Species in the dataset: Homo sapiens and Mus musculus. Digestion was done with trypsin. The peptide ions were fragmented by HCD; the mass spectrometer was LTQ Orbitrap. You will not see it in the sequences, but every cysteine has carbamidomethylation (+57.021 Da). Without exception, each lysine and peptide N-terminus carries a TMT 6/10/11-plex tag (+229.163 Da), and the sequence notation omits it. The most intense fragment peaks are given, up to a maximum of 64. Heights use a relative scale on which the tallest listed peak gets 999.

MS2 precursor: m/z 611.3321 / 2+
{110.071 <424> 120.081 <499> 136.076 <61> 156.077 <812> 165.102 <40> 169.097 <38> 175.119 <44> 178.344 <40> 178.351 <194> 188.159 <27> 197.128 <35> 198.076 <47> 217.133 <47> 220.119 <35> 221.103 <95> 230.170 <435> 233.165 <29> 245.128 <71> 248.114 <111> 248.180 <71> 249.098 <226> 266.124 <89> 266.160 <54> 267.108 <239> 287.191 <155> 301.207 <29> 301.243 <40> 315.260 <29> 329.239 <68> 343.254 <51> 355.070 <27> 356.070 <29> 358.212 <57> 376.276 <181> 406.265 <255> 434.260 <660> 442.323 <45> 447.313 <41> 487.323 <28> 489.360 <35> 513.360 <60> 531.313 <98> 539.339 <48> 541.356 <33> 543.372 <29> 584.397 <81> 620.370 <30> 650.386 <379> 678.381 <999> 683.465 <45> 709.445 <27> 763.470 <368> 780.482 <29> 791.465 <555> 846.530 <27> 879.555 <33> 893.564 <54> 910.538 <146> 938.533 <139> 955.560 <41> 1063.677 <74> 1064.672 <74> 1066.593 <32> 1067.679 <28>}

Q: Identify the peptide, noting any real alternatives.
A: GFPFLFQH, very high

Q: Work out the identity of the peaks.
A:
b4: 678.38
y1: 156.08
b2: 434.26
b5: 791.47
immonium F: 120.08
tag ion: 230.17
immonium H: 110.07
a4: 650.39
a5: 763.47
a2: 406.27
y2-NH3: 267.11
b1: 287.19
a6: 910.54
b6: 938.53
b3: 531.31
y2-H2O: 266.12
internal-FP: 245.13
internal-PFL: 358.21
internal-FP-CO: 217.13
b7: 1066.59

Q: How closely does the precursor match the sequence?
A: The calculated m/z comes out at 611.3345, for an error of -4.0 ppm.

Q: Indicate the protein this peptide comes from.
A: Ubiquitin carboxyl-terminal hydrolase 34 (USP34, Q70CQ2, Homo sapiens), residues 2549 to 2556; it is shared, with other genes numbering 1.